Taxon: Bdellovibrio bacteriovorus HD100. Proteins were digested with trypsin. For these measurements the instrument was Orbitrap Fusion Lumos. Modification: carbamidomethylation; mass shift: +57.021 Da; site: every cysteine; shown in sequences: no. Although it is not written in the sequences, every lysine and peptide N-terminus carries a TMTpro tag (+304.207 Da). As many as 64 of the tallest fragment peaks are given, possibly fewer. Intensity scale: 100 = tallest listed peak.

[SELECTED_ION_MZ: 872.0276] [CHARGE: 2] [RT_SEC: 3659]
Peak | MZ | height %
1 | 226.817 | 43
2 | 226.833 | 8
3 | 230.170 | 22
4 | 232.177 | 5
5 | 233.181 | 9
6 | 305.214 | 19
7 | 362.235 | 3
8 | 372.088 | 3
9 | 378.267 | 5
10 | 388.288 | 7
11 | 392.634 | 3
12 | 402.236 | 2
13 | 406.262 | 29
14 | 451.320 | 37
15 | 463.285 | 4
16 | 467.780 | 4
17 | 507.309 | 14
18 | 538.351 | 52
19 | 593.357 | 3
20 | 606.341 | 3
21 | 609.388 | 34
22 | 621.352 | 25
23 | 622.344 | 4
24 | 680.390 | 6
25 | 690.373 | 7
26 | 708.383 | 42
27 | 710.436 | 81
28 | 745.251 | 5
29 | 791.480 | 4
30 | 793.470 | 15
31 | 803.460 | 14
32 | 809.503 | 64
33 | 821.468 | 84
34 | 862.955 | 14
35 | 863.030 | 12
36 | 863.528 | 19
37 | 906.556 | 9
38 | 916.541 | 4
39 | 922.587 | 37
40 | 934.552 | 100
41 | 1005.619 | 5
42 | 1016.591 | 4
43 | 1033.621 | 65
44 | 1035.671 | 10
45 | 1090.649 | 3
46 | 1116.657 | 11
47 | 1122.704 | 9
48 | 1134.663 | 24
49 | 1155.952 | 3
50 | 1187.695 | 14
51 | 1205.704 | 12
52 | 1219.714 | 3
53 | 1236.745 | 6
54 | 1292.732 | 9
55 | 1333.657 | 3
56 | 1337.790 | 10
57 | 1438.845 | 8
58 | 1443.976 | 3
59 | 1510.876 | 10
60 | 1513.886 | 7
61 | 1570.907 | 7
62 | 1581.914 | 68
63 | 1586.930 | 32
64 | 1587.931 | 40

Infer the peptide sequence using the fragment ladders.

A precursor at m/z 872.0276 with charge 2+ means a neutral mass of 1742.041 Da.

The y series goes from the C-terminus, and its starting value is water plus a proton (19.018):
y1 451.320: +432.302 = K(+304.21)
y2 538.351: +87.031 = S
y3 609.388: +71.037 = A
y4 710.436: +101.048 = T
y5 809.503: +99.067 = V
y6 922.587: +113.084 = L/I
y7 1035.671: +113.084 = L/I
y8 1122.704: +87.033 = S
y9 1236.745: +114.041 = N
y10 1337.790: +101.045 = T
Taking the last y ion from MH+ leaves 405.26 = T with the terminal +304.21

b series (read from the N-terminus; start 1.007, a proton):
b1 406.262: +405.255 = T with the terminal +304.21
b2 507.309: +101.047 = T
b3 621.352: +114.043 = N
b4 708.383: +87.031 = S
b5 821.468: +113.085 = L/I
b6 934.552: +113.084 = L/I
b7 1033.621: +99.069 = V
b8 1134.663: +101.042 = T
b9 1205.704: +71.041 = A
b10 1292.732: +87.028 = S
End of the b ladder to MH+ - H2O: 432.31 = K(+304.21)

Sequence matched: TTNSLIVTASK (theoretical mass 1742.043 Da). These steps cannot tell L from I.

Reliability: very strong
Fragment annotation: cleaved tag at 305.214; a1 at 378.267; b1 at 406.262; y1 at 451.320; b2 at 507.309; y2 at 538.351; a3 at 593.357; y3 at 609.388; b3 at 621.352; a4 at 680.390; b4-H2O at 690.373; b4 at 708.383; y4 at 710.436; a5 at 793.470; b5-H2O at 803.460; y5 at 809.503; b5 at 821.468; precursor-H2O++ at 863.030; precursor-H2O++ isotope at 863.528; a6 at 906.556; b6-H2O at 916.541; y6 at 922.587; b6 at 934.552; a7 at 1005.619; b7-NH3 at 1016.591; b7 at 1033.621; y7 at 1035.671; b8-H2O at 1116.657; y8 at 1122.704; b8 at 1134.663; b9-H2O at 1187.695; b9 at 1205.704; y9-NH3 at 1219.714; y9 at 1236.745; b10 at 1292.732; y10 at 1337.790